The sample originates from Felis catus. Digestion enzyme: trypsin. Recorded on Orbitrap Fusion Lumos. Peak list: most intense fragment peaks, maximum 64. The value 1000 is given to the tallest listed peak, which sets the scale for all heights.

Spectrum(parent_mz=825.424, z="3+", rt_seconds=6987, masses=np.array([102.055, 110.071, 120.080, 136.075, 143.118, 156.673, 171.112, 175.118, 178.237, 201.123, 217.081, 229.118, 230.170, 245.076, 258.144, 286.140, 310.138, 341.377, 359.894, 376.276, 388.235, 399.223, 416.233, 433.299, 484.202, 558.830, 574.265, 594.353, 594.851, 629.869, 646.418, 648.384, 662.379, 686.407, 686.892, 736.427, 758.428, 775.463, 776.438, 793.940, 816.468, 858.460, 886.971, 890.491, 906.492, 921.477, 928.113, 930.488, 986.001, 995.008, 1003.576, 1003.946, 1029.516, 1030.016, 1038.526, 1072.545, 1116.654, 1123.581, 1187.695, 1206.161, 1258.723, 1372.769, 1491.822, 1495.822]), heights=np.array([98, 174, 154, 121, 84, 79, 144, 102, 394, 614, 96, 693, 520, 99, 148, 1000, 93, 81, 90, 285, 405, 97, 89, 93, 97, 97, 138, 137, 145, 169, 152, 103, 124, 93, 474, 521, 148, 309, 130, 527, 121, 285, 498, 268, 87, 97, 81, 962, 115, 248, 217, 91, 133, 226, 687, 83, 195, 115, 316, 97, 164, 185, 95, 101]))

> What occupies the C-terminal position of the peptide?
That is lysine (K).

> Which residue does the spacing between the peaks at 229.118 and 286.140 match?
Peak-to-peak difference 57.022; matches glycine (G), residue mass 57.021.

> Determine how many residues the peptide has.
Length: 22 residues.

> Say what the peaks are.
286.14 b3+; 930.49 y16++; 229.12 b2+; 1038.53 y18++; 201.12 a2+; 793.94 y13++; 736.43 y12++; 230.17 whole tag; 886.97 y15++; 686.89 y11++; 388.24 y5++; 1187.70 y9+; 775.46 y5+; 858.46 y14++; 376.28 y1+; 890.49 y6+; 995.01 y17++; 1030.02 y18-NH3++; 1003.58 y7+; 1116.65 y8+; 1372.77 y11+; 629.87 y10++; 1258.72 y10+; 646.42 y4+; 258.14 a3+; 758.43 y5-NH3+; 594.85 y9++ M+1; 171.11 internal LG; 594.35 y9++; 1029.52 y18-H2O++; 1123.58 y20++; 986.00 y17-H2O++; 245.08 internal ED; 102.06 E immonium; 399.22 b4+; 558.83 y8++; 921.48 y16-H2O++; 217.08 internal SE; 143.12 internal LG-CO

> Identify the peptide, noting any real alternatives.
DLGLSESGEDVNAAILDEGGRK[+229.1629] [0.99]

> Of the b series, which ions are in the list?
b2, b3 and b4.